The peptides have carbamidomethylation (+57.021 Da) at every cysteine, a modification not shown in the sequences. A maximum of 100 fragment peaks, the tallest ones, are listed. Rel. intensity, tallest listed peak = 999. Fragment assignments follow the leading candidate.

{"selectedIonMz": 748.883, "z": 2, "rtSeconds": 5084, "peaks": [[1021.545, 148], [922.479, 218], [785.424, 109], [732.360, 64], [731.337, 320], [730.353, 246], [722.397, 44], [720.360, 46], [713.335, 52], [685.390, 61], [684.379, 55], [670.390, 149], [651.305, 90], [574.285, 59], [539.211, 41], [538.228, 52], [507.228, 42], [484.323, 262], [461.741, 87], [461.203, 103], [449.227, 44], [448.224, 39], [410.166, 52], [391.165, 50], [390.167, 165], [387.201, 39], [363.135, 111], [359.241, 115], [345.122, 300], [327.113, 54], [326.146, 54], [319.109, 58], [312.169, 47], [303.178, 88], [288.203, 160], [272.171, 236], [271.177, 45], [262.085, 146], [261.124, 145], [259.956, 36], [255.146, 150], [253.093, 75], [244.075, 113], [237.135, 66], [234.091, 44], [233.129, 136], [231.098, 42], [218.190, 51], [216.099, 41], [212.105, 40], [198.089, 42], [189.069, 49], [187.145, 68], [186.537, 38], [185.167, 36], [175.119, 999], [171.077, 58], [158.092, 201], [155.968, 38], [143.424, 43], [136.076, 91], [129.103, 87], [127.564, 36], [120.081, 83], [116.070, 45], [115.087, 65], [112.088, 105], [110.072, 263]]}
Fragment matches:
175.119	y1 +R
272.171	y2 +P
484.323	y4 +LV
670.390	y6 +AD
785.424	y7 +D
922.479	y8 +H
461.741	y8 2+
1021.545	y9 +V
262.085	b2 +CT
363.135	b3 +T
507.228	b9 2+
158.092	y1-NH3
255.146	y2-NH3
244.075	b2-H2O
345.122	b3-H2O
234.091	a2
237.135	internal VH
253.093	internal HD
110.072	immonium H
112.088	immonium R-NH3
Ranked matches:
1) CTTIVHDADLVPR 99%
Modifications: only the fixed ones; Elemental formula: C63H105N19O21S; Monoisotopic mass: 1495.7453 Da; Bonds covered: 9 of 12; Observed mass: 1495.751 Da; Specificity: one end was not made by the enzyme; Order taken from the database: C1-T2, A8-D9, L10-V11

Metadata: In terms of species, the sample is from Chlamydomonas reinhardtii. Sample conditions: strain: M32; genotype: wild type; material: isolated cilia. For digestion, trypsin was used. The peptide ions were fragmented by HCD; the mass spectrometer was Q Exactive HF.